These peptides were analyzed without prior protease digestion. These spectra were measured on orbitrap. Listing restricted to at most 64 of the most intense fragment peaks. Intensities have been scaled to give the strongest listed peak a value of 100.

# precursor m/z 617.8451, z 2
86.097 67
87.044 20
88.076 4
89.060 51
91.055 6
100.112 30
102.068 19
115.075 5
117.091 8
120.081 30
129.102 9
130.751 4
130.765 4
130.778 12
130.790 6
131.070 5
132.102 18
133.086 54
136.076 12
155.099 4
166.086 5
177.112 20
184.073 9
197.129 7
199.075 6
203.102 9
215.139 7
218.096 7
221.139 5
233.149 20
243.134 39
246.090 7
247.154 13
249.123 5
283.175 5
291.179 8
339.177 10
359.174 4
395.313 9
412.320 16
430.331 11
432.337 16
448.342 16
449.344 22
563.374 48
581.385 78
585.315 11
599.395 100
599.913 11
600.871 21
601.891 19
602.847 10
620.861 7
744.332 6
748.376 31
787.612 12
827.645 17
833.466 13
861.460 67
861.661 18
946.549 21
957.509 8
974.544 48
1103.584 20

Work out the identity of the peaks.
132.102 y1
585.315 b4
748.376 b5
861.460 b6
974.544 b7
1103.584 b8
243.134 y2-H2O
957.509 b7-NH3
833.466 a6
946.549 a7
86.097 imm(L/I)
136.076 imm(Y)

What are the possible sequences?
RLWEYLLEL
Probability correct: 99%

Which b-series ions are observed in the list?
b4, b5, b6, b7 and b8.

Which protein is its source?
Spectrin beta chain, non-erythrocytic 1 (SPTBN1, Q01082), residues 508 to 516.

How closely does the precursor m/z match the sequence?
Error in ppm: -0.1 (calculated m/z 617.8452).

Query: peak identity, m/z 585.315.
m/z 585.315, ion b4, the first 4 residues (RLWE), charge 1+.